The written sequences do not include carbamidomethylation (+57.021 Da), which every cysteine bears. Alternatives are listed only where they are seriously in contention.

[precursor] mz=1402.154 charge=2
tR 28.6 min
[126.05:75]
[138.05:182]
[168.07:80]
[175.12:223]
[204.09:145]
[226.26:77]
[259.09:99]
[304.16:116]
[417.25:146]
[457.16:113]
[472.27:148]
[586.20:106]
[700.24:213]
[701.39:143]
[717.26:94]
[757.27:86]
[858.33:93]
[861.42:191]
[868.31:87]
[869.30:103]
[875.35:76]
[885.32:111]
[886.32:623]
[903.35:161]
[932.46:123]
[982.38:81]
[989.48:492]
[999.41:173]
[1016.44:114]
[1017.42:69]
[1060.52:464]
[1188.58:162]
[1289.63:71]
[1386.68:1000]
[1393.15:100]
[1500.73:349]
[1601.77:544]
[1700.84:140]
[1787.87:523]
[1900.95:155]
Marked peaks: 175.12 y1 | 304.16 y2 | 417.25 y3 | 701.39 y6 | 861.42 y7 | 932.46 y8 | 989.48 y9 | 1060.52 y10 | 1188.58 y11 | 1289.63 y12 | 1386.68 y13 | 1500.73 y14 | 1601.77 y15 | 1700.84 y16 | 1787.87 y17 | 1900.95 y18 | 717.26 b6 | 903.35 b7 | 1016.44 b8 | 457.16 b4-NH3 | 586.20 b5-NH3 | 700.24 b6-NH3 | 886.32 b7-NH3 | 999.41 b8-NH3 | 875.35 a7 | 1393.15 precursor-H2O(2+) | 259.09 internal EE
Plausible peptides:
1) QSEEENWISVTNPTQAGACGNILER - very high
Formula: C116H183N35O44S | Theoretical neutral mass: 2802.2879 Da | Share of listed intensity explained: 83% | Bonds covered: 17 of 24 | Observed mass: 2802.293 Da | Residues whose order the peaks leave open: Q1-N6, G20-I22

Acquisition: Digestion protease: trypsin. The instrument in this experiment was Orbitrap Exploris 480.